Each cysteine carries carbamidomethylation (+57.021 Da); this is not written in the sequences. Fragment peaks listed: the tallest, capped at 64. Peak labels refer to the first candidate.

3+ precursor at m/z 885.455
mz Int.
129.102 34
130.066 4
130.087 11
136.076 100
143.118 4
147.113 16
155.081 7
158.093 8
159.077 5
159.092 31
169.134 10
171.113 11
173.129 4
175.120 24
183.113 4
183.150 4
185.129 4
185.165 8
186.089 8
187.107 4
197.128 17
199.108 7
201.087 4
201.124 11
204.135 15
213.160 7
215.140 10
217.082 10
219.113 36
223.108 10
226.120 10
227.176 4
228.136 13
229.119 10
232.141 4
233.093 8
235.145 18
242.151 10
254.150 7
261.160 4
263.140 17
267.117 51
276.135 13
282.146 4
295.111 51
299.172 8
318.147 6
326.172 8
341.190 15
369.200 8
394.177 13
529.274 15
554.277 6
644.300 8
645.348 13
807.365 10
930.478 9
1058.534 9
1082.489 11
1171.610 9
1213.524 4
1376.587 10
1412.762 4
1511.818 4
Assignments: 175.120 [y1+ +R] | 232.141 [y2+ +G] | 369.200 [y3+ +H] | 645.348 [y5+ +YL] | 930.478 [y8+ +GLD] | 1058.534 [y9+ +Q] | 1171.610 [y10+ +L] | 1412.762 [y12+ +QL] | 1511.818 [y13+ +V] | 158.093 [y1-NH3+] | 233.093 [b2-H2O+] | 223.108 [a2+] | 299.172 [internal-LQG] | 136.076 [immonium Y]
Possible identities: {"YSEDDVATYVVQLLQGLDYLHGR": "90%"}
Mods: none | Chemical formula: C119H180N30O39 | Monoisotopic mass: 2653.3024 Da | Matched intensity: 27% | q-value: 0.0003 | Taxon: Felis catus

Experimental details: The origin of the sample is Felis catus. Sample details: material: brain tissue; health: healthy. The proteins had been digested by trypsin. Run on Q Exactive HF, fragmented with HCD.